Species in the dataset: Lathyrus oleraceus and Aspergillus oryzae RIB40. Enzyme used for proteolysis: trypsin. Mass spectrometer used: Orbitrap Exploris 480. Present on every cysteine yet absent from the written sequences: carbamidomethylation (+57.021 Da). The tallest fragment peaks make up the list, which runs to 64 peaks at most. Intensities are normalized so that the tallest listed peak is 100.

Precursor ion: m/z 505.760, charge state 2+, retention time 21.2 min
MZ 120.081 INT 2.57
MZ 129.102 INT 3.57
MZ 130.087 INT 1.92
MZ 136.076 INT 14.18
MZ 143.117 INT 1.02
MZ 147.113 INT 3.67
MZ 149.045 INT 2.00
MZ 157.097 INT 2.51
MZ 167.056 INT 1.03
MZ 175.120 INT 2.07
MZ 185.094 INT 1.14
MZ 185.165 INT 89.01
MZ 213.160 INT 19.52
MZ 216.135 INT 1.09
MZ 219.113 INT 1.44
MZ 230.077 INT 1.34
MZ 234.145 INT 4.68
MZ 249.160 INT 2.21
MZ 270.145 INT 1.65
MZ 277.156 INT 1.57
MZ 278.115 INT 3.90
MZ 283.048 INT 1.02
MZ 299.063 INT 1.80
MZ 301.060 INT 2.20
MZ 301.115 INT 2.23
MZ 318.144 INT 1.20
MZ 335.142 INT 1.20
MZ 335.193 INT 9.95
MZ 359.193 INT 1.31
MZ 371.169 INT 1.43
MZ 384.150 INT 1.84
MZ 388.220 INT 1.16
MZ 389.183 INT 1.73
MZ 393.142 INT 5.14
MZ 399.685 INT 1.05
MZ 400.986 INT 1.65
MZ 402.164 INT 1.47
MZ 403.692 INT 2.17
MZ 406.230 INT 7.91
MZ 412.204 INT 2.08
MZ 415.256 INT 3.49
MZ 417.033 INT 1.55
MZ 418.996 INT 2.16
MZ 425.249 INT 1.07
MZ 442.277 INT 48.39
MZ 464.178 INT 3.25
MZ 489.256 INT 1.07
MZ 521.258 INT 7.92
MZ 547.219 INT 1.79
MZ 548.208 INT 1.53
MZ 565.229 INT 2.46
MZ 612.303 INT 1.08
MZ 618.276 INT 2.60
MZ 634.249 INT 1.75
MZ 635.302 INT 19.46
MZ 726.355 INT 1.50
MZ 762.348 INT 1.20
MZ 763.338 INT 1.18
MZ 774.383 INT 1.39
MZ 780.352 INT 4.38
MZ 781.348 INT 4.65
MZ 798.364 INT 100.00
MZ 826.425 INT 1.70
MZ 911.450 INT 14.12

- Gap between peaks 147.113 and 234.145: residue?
  Observed 87.032, residue mass 87.032, matched to serine (S).

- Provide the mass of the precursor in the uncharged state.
  1009.505 Da, found by subtracting 1.00728 from the m/z and multiplying the difference by 2.

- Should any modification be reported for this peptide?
  No modifications to list.

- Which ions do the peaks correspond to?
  {"147.113": "y1", "234.145": "y2", "335.193": "y3", "406.230": "y4", "521.258": "y5", "635.302": "y6", "798.364": "y7", "399.685": "y7++", "911.450": "y8", "213.160": "b2", "129.102": "y1-H2O", "130.087": "y1-NH3", "216.135": "y2-H2O", "388.220": "y4-H2O", "618.276": "y6-NH3", "780.352": "y7-H2O", "185.165": "a2", "230.077": "int. ND", "249.160": "int. IY-CO", "277.156": "int. IY", "278.115": "int. YN", "301.115": "int. NDA", "393.142": "int. YND", "402.164": "int. NDAT", "464.178": "int. YNDA", "136.076": "imm(Y)"}

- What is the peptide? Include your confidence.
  {"VIYNDATSK": "high"}

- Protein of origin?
  DNA, SC010 (AO090010000562, Q2TWG9, Aspergillus oryzae), residues 103 to 111.

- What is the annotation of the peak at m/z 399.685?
  The peak at m/z 399.685 is assigned to y7++, which represents the last 7 residues (YNDATSK), charge 2+.

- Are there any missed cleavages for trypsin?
  No missed sites.